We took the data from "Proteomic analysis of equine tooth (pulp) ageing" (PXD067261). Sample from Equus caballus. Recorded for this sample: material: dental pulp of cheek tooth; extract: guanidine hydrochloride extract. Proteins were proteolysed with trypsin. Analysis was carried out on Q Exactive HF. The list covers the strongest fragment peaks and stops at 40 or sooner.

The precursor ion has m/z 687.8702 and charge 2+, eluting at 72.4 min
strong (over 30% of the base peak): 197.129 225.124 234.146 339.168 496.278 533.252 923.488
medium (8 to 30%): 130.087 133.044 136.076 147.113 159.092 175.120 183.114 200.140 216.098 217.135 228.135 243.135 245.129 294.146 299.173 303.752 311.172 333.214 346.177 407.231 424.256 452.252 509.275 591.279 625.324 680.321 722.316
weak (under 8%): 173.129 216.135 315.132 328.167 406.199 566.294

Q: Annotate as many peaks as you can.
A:
339.168	b3
197.129	a2
923.488	y9
225.124	b2
234.146	y2
496.278	y4
200.140	internal IN-CO
136.076	immonium Y
333.214	y3
147.113	y1
424.256	a4
452.252	b4
243.135	internal LE
130.087	y1-NH3
228.135	internal IN
625.324	y5
311.172	a3
509.275	b5
299.173	internal IGGA
216.135	y2-H2O
566.294	b6
406.199	internal LEY

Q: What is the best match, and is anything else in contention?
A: [-17.0265]-QINIGGALEYVSK
ID confidence: 99%

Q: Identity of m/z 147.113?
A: Identity of m/z 147.113: y1 - the last residue (K), charge 1+.

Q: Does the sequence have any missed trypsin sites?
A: No missed sites.

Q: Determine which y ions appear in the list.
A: y1, y2, y3, y4, y5 and y9.

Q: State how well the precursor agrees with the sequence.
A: A theoretical m/z of 687.8668 puts the error at +4.9 ppm.